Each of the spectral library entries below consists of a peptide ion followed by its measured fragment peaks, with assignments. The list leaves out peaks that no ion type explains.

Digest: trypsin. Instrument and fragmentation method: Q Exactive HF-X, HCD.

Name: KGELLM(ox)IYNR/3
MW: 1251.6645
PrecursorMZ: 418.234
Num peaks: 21
104.054 27 Imm-M
136.077 42 Imm-Y
158.094 10 y1-NH3
175.121 50 y1
199.183 44 LL-CO internal
227.178 10 LL internal
272.137 17 y2-NH3
289.166 30 y2
300.159 11 GEL internal
315.171 10 b3
396.901 14 prec-CH4SO+++
428.255 55 b4
435.201 10 y3-NH3
452.230 97 y3
513.347 16 a5
541.341 96 b5
565.316 100 y4
624.377 16 b6-CH4SO
648.356 22 y5-CH4SO
688.378 16 b6
712.354 14 y5
Match probability: 99%

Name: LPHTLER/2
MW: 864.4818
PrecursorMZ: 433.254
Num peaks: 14
110.073 56 Imm-H
175.121 24 y1
183.152 30 a2
211.147 16 b2
319.179 58 y5-H2O++
328.184 100 y5++
367.705 30 y6-H2O++
376.711 87 y6++
417.251 17 y3
424.245 24 prec-H2O++
424.741 8 prec-NH3++
518.300 63 y4
655.361 54 y5
752.418 14 y6
Match probability: 95%